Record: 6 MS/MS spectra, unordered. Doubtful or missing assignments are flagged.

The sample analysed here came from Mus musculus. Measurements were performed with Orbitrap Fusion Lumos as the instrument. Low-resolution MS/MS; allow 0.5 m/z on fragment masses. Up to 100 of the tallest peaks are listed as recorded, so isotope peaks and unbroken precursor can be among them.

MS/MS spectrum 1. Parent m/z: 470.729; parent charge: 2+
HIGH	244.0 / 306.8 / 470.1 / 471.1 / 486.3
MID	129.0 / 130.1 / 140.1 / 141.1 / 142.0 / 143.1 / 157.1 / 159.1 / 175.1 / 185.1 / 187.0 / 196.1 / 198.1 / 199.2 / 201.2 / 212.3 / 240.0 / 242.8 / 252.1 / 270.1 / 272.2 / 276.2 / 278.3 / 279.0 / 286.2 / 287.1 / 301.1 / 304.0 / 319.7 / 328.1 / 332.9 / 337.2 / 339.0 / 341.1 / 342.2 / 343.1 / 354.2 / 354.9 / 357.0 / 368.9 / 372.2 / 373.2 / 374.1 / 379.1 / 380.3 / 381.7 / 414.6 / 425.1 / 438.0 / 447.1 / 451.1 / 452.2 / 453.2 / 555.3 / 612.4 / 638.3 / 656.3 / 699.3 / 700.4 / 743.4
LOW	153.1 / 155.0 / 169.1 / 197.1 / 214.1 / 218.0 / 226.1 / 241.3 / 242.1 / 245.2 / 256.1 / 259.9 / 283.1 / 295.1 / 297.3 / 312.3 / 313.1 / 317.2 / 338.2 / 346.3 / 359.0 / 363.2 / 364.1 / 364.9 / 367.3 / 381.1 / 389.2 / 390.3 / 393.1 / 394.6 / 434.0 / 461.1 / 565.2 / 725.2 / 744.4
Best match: VSTS(+79.97)PLTR
Match probability: 90%
Alternative assignments: none close
Fragment matches: y1-H2O 157.1; a2 159.1; b2-H2O 169.1; y1 175.1; b2 187.0; y4++ 244.0; b3-H2O 270.1; y2 276.2; y5-H3PO4++ 278.3; b4-H3PO4 357.0; y3 389.2; y4 486.3; y5-H3PO4 555.3; y6-H3PO4 656.3; y7-H3PO4 743.4; y7-H3PO4 M+1 744.4

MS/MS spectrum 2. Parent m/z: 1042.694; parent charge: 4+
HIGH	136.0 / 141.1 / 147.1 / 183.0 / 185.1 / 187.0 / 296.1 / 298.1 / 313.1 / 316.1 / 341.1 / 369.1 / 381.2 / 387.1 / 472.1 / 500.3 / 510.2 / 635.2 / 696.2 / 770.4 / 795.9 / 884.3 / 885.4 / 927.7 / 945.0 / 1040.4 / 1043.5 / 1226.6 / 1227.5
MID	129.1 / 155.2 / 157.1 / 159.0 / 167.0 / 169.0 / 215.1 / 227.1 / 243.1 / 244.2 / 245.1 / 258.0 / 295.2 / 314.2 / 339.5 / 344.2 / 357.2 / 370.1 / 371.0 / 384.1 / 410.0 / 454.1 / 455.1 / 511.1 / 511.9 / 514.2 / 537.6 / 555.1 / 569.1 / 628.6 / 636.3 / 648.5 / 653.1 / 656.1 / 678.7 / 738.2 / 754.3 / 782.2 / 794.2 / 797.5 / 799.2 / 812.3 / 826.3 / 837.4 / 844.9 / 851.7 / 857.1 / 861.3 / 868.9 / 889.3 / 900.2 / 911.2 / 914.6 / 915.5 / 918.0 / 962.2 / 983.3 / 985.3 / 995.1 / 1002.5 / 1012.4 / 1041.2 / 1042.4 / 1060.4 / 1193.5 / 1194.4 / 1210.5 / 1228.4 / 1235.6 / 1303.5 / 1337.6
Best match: EADALPASTQEQDQAHGSSSPEPAGS(+79.97)PSEGEGVSTWESFK
Match probability: 55%
Alternative assignments: EADALPASTQEQDQAHGSSS(+79.97)PEPAGSPSEGEGVSTWESFK (confidence 15%); EADALPAST(+79.97)QEQDQAHGSSSPEPAGSPSEGEGVSTWESFK (confidence 5%); something else (confidence 25%)
Fragment matches (best match): y1-H2O 129.1; y1 147.1; immonium W 159.0; b3 316.1; y3 381.2; b4 387.1; b5 500.3; y4 510.2; y4 M+1 511.1; y5 696.2; y6 797.5; y17-H3PO4++ 868.9; y7 884.3; y8 983.3; y9 1040.4; y23++ 1210.5; y11 1226.6; y12-H2O 1337.6

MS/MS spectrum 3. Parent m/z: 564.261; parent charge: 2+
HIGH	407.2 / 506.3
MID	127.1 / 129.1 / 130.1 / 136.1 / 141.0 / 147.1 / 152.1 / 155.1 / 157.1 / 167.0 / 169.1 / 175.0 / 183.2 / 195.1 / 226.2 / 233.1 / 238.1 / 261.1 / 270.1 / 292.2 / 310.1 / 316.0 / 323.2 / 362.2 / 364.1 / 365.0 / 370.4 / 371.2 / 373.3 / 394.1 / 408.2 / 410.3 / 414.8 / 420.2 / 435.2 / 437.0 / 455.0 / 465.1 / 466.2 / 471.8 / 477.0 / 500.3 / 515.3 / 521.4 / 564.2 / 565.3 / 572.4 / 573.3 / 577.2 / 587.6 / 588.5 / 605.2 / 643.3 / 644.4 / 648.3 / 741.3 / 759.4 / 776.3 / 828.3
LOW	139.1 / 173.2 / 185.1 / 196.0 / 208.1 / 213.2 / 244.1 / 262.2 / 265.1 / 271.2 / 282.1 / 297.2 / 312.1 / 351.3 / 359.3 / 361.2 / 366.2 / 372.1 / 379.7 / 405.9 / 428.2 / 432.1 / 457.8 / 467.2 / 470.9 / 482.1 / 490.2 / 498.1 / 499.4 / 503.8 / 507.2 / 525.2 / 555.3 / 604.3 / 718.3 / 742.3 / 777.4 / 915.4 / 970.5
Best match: SS(+79.97)PQAAVPYK
Match probability: 90%
Alternative assignments: S(+79.97)SPQAAVPYK (confidence 10%)
Fragment matches (best match): y1-H2O 129.1; immonium Y 136.1; y1 147.1; b2-H3PO4 157.1; y2-H2O 292.2; y2 310.1; y3 407.2; y3 M+1 408.2; y4 506.3; y4 M+1 507.2; precursor-H3PO4++ 515.3; precursor-H2O++ 555.3; y5 577.2; y6 648.3; y7-NH3 759.4

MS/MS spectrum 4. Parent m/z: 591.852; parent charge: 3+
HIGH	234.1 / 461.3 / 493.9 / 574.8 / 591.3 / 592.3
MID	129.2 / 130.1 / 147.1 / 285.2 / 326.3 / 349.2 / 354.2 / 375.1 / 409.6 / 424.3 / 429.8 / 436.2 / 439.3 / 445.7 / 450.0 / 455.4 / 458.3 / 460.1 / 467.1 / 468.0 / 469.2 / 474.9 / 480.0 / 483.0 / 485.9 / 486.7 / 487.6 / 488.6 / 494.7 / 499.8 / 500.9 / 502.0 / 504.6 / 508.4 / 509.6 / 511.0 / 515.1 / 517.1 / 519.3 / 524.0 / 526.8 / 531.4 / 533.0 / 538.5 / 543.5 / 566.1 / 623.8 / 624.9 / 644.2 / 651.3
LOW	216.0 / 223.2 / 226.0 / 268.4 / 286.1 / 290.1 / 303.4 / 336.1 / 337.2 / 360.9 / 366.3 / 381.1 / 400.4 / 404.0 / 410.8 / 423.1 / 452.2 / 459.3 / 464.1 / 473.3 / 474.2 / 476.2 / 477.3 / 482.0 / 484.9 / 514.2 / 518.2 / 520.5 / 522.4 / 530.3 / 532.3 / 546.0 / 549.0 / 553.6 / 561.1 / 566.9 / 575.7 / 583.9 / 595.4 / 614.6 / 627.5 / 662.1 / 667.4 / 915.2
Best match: RKS(+79.97)LS(+79.97)DS(+79.97)ES(+79.97)DDSK
Match probability: 95%
Alternative assignments: none close
Fragment matches: a1 or y1-H2O 129.2; y1 147.1; y2 234.1; b2 285.2; y3 349.2; b3-H3PO4 354.2; b6++ or a3 424.3; b3 452.2; y4 or y7++ 464.1

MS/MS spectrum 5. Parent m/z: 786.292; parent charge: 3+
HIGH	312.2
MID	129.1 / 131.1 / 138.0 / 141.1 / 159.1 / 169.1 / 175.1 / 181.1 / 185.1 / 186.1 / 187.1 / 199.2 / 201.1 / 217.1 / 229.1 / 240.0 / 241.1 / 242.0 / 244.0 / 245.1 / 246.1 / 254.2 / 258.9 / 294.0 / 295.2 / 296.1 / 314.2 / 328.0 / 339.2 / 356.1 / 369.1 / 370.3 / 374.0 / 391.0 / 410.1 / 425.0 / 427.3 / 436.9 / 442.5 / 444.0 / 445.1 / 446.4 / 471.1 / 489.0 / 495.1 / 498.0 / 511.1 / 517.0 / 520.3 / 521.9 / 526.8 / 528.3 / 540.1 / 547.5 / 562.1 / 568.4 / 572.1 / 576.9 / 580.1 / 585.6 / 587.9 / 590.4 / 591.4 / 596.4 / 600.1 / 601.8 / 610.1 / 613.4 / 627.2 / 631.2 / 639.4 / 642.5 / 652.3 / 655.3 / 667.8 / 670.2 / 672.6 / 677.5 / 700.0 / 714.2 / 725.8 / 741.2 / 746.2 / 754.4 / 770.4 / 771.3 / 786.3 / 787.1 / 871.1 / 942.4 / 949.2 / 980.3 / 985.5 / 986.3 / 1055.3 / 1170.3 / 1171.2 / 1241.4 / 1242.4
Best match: GTLDEEDEEADS(+79.97)DTDDIDHR
Match probability: 98%
Alternative assignments: none close
Fragment matches: a2 131.1; b2 159.1; y1 175.1; b3-H2O 254.2; y2 312.2; b4-H2O 369.1; y3 427.3; y4 540.1; y10-H3PO4++ 585.6; b6-H2O 627.2; y5 655.3; y11++ 670.2; y6 770.4; y6 M+1 771.3

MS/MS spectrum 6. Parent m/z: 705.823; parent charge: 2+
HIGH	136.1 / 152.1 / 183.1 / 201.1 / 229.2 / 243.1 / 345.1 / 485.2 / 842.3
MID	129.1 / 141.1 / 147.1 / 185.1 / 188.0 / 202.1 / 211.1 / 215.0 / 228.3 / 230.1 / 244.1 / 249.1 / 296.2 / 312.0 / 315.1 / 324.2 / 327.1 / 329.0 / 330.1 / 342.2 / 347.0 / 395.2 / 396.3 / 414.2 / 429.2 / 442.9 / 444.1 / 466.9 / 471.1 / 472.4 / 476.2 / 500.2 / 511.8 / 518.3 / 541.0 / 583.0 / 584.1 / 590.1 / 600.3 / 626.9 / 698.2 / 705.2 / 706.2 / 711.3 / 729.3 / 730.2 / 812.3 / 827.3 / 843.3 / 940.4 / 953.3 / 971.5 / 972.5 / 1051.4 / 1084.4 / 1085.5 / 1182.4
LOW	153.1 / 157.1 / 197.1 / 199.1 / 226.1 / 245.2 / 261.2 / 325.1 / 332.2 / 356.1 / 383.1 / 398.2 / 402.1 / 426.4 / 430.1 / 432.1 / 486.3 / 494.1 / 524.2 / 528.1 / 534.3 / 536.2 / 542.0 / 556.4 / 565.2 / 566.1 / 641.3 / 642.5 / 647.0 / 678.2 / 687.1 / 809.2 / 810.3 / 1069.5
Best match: EVIEIEDAS(+79.97)PTK
Match probability: 98%
Alternative assignments: none close
Fragment matches: y1-H2O 129.1; y1 147.1; a2 201.1; b2-H2O 211.1; b2 229.2; b3-H2O 324.2; y3-H2O 327.1; b3 342.2; y3 345.1; y4-H3PO4 or y7++ 414.2; b4 471.1; y5-H3PO4 485.2; y5-H3PO4 M+1 486.3; y5 583.0; y6-H3PO4 600.3; y6 698.2; y7-H3PO4 729.3; y7-H3PO4 M+1 730.2; y7 827.3; y8-H3PO4 842.3; y8-H3PO4 M+1 843.3; y8 940.4; y9 1069.5; y10-H3PO4 1084.4; y10-H3PO4 M+1 1085.5; y10 1182.4